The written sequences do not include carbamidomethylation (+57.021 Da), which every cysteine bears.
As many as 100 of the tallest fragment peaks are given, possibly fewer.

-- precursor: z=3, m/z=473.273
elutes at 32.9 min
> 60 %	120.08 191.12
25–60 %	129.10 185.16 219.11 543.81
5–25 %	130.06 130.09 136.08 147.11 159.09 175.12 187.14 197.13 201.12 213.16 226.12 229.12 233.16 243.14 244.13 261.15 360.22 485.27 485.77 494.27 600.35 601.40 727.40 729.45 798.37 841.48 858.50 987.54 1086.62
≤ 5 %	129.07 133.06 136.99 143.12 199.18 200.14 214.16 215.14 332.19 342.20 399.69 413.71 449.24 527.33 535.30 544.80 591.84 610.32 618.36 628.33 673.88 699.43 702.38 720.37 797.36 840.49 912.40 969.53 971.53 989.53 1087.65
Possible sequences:
1. AFLVEEQKIVNK | 99%
Formula: C65H108N16O19 | Theoretical neutral mass: 1416.7977 Da | Explained intensity: 77% | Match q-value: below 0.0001 | From protein: Large ribosomal subunit protein eL34 (rpl-34, A3QMC5) | Protein's organism: Caenorhabditis elegans | Neutral mass: 1416.797 Da
Marked peaks: 147.11 (y1 +K), 261.15 (y2 +N), 360.22 (y3 +V), 601.40 (y5 +KI), 729.45 (y6 +Q), 858.50 (y7 +E), 987.54 (y8 +E), 494.27 (y8(2+)), 1086.62 (y9 +V), 543.81 (y9(2+)), 600.35 (y10(2+) +L), 673.88 (y11(2+) +F), 219.11 (b2 +AF), 332.19 (b3 +L), 129.10 (y1-H2O), 130.09 (y1-NH3), 243.14 (y2-H2O), 244.13 (y2-NH3), 840.49 (y7-H2O), 841.48 (y7-NH3), 969.53 (y8-H2O), 485.27 (y8-H2O(2+)), 535.30 (y9-NH3(2+)), 591.84 (y10-NH3(2+)), 191.12 (a2), 185.16 (internal LV-CO), 201.12 (internal VE-CO), 213.16 (internal LV), 229.12 (internal VE), 342.20 (internal LVE), 120.08 (imm(F))

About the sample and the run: Species of origin: Caenorhabditis elegans. Experimental condition: material: embryos; treatment: heat stress (26 °C); extract: GFP-Trap immunoprecipitation. Proteins were digested with trypsin. The instrument was Orbitrap Exploris 480, and the fragmentation method was HCD.